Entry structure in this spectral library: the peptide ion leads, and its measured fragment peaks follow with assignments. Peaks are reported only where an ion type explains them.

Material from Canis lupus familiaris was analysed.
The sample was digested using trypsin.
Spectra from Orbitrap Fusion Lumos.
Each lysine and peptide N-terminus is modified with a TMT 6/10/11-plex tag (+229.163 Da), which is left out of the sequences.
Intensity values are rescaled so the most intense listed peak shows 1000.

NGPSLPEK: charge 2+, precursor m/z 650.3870
230.170 (1000) [intact tag] 344.214 (194) [b(1)] 373.240 (88) [a(2)] 376.276 (347) [y(1)] 401.234 (230) [b(2)] 585.319 (260) [b(4)] 602.372 (888) [y(3)] 641.381 (164) [prec-H2O 2+]
641.873 (392) [prec-NH3 2+] 670.409 (328) [a(5)] 698.404 (414) [b(5)] 715.456 (112) [y(4)] 899.542 (125) [y(6)] 924.501 (87) [b(7)] 956.560 (206) [y(7)]
ID confidence: 95%

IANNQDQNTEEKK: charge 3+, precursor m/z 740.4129
230.170 (1000) [intact tag] 315.259 (193) [a(1)] 343.254 (385) [b(1)] 367.270 (170) [y(2) 2+] 376.276 (173) [y(1)] 414.292 (132) [b(2)] 431.792 (84) [y(3) 2+] 528.334 (128) [b(3)]
659.375 (205) [y(7)-NH3 2+] 667.890 (117) [y(7) 2+] 725.406 (130) [y(8) 2+] 885.465 (214) [b(6)] 930.477 (91) [y(12)-NH3 2+] 991.618 (149) [y(4)] 1092.669 (111) [y(5)] 1876.976 (237) [y(12)]
ID confidence: 99%

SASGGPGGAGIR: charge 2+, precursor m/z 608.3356
158.093 (191) [y(1)-NH3] 175.119 (453) [y(1)] 230.170 (1000) [intact tag] 289.209 (123) [a(1)] 317.201 (190) [b(1)] 388.238 (138) [b(2)] 475.272 (190) [b(3)] 532.291 (140) [b(4)]
589.315 (630) [b(5)] 599.331 (347) [prec-H2O 2+] 627.355 (158) [y(7)] 741.406 (187) [y(9)] 743.394 (156) [b(7)] 800.413 (385) [b(8)] 828.433 (463) [y(10)] 843.458 (141) [a(9)]
871.446 (252) [b(9)] 899.471 (391) [y(11)] 928.471 (610) [b(10)] 1041.542 (163) [b(11)]
ID confidence: 99%

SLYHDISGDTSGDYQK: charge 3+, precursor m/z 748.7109
110.071 (163) [immonium H] 136.076 (44) [immonium Y] 201.123 (38) [int(IS)] 230.170 (191) [intact tag] 253.093 (77) [int(HD)] 260.088 (34) [int(SGD)] 317.203 (54) [b(1)] 361.136 (20) [int(SGDT)]
376.276 (220) [y(1)] 402.292 (34) [a(2)] 416.157 (15) [int(YHD)] 430.287 (196) [b(2)] 486.324 (16) [y(2)-H2O] 487.309 (54) [y(2)-NH3] 504.335 (146) [y(2)] 565.356 (79) [a(3)]
593.351 (539) [b(3)] 667.399 (182) [y(3)] 702.415 (62) [a(4)] 730.410 (211) [b(4)] 782.425 (50) [y(4)] 817.443 (18) [a(5)] 827.425 (26) [b(5)-H2O] 839.448 (109) [y(5)]
845.436 (1000) [b(5)] 926.480 (88) [y(6)] 930.526 (83) [a(6)] 958.520 (76) [b(6)] 1027.529 (52) [y(7)] 1027.543 (51) [b(7)-H2O] 1045.554 (46) [b(7)] 1084.567 (18) [b(8)-H2O]
1102.576 (27) [b(8)] 1142.554 (18) [y(8)] 1199.576 (30) [y(9)] 1199.592 (14) [b(9)-H2O] 1217.603 (96) [b(9)] 1268.598 (15) [y(10)-H2O] 1286.607 (46) [y(10)] 1300.641 (16) [b(10)-H2O]
1577.725 (17) [b(13)]
ID confidence: 99%

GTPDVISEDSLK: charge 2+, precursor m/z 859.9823
213.087 (123) [int(PD)] 230.170 (857) [intact tag] 259.197 (82) [a(1)] 287.191 (263) [b(1)] 312.156 (134) [int(PDV)] 360.244 (644) [a(2)] 376.276 (830) [y(1)] 388.239 (555) [b(2)]
489.359 (180) [y(2)] 576.392 (943) [y(3)] 600.319 (1000) [b(4)] 671.393 (66) [a(5)] 691.420 (210) [y(4)] 699.388 (459) [b(5)] 784.477 (105) [a(6)] 794.455 (58) [b(6)-H2O]
812.475 (238) [b(6)] 820.463 (139) [y(5)] 850.978 (298) [prec-H2O 2+] 899.507 (95) [b(7)] 907.494 (552) [y(6)] 1020.579 (362) [y(7)] 1028.550 (99) [b(8)] 1119.648 (313) [y(8)]
1143.576 (508) [b(9)] 1230.605 (141) [b(10)] 1234.670 (86) [y(9)] 1313.712 (84) [y(10)-H2O] 1331.726 (613) [y(10)]
ID confidence: 99%